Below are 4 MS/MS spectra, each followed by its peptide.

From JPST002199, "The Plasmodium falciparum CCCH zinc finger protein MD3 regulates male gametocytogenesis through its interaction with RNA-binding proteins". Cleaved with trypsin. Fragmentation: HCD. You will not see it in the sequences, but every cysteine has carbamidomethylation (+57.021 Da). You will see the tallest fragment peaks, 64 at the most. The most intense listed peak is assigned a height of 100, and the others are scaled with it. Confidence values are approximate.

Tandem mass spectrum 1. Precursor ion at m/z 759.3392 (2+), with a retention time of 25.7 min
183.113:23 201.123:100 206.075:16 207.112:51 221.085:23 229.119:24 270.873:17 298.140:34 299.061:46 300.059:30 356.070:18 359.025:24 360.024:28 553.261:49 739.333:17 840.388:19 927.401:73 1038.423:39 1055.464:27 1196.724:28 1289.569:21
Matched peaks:
y4	553.261
y6	739.333
y7	840.388
y8	927.401
y9	1055.464
y11	1289.569
b2	229.119
y9-NH3	1038.423
b3-H2O	298.140
a2	201.123
Peptide: EVSFQSTGESEW(+3.99)K [85%]

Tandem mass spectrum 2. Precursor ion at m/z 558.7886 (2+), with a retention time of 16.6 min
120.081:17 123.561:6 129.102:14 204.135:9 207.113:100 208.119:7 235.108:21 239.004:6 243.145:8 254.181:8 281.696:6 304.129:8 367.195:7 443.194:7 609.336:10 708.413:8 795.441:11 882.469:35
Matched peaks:
y2	204.135
y3	367.195
y5	609.336
y6	708.413
y7	795.441
y8	882.469
b2	235.108
y1-H2O	129.102
b3-H2O	304.129
a2	207.113
int. NK	243.145
imm F	120.081
Peptide: SFSSVNKYGK [99%]

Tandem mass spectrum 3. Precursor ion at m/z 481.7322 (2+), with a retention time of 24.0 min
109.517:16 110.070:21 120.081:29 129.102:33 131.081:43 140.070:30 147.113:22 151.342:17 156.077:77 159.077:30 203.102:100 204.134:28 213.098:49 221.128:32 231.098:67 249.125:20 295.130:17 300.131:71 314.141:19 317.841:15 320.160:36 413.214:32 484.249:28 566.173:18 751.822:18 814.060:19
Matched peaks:
y1	156.077
y2	213.098
y3	300.131
y4	413.214
y5	484.249
b2	231.098
a2	203.102
int. TF-CO	221.128
int. TF	249.125
int. TFA	320.160
imm H	110.070
imm F	120.081
Peptide: TETFAISGH [99%]

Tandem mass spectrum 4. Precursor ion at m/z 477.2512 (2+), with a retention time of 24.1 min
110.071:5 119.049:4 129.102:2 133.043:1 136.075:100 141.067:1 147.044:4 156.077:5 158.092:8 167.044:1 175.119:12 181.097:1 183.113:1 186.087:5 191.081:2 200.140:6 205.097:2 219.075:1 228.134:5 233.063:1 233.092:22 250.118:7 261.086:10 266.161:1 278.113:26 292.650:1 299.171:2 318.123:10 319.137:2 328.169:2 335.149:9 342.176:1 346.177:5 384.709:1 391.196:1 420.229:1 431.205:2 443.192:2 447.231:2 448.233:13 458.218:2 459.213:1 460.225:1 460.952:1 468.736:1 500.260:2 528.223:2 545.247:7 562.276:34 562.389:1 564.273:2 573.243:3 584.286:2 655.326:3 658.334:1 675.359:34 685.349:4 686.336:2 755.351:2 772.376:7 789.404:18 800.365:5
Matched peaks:
y1	156.077
y2	319.137
y3	447.231
y4	584.286
y4++	292.650
y5	655.326
y5++	328.169
y6++	384.709
y7++	420.229
b2	186.087
b3	299.171
b7-NH3++	391.196
a2	158.092
precursor-NH3++	468.736
int. AHKY	500.260
imm H	110.071
imm Y	136.075
Peptide: NALAHKYH [90%]